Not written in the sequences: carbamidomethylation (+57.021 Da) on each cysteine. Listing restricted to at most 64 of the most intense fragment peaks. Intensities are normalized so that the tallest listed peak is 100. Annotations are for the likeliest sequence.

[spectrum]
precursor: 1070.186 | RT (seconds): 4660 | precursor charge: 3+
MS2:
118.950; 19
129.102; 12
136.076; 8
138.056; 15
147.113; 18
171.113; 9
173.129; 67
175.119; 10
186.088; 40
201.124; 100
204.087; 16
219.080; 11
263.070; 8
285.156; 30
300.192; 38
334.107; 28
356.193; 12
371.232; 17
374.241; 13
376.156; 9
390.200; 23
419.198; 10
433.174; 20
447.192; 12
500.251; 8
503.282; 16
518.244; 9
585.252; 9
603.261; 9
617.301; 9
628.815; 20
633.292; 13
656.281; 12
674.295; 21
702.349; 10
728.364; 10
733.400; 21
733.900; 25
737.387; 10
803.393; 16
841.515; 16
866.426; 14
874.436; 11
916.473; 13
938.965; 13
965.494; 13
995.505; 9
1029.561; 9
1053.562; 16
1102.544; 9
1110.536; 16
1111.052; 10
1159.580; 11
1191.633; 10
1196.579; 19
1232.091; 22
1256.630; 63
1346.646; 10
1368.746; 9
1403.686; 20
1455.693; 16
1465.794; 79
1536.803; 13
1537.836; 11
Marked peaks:
y1 +K: 147.113
y4 +GAV: 374.241
y5 +E: 503.282
y7 +AY: 737.387
y8 +E: 866.426
y9 +V: 965.494
y10 +H: 1102.544
y11 +G: 1159.580
y12 +P: 1256.630
y12^2: 628.815
y13 +F: 1403.686
y13^2: 702.349
y18^2: 938.965
y19^2 +I: 995.505
y21^2 +ET: 1110.536
y23^2 +GD: 1196.579
y24^2 +A: 1232.091
b2 +TV: 201.124
b3 +V: 300.192
b4 +A: 371.232
b6 +M(ox)D: 633.292
b9 +LAG: 874.436
y1-H2O: 129.102
b5-H2O: 500.251
b7-H2O: 728.364
a2: 173.129
VA internal: 171.113
AM(ox) internal: 219.080
M(ox)D internal: 263.070
AM(ox)D internal: 334.107
M(ox)DL internal: 376.156
VAM(ox)D internal: 433.174
AM(ox)DL internal: 447.192
imm Y: 136.076
Proposed sequence: TVVAM(ox)DLAGDETIEGSSLFPGHVEAYEGAVK (very strong)
Modified residues: oxidation on M5; Monoisotopic mass: 3207.5282 Da; Intensity explained: 57%; Bond coverage: 20 of 30; Precursor neutral mass: 3207.536 Da

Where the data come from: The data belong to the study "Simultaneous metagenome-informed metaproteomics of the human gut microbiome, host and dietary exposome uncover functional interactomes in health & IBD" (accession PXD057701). The study covers Homo sapiens and Mus musculus. Enzyme used for proteolysis: trypsin. Acquired with HCD fragmentation.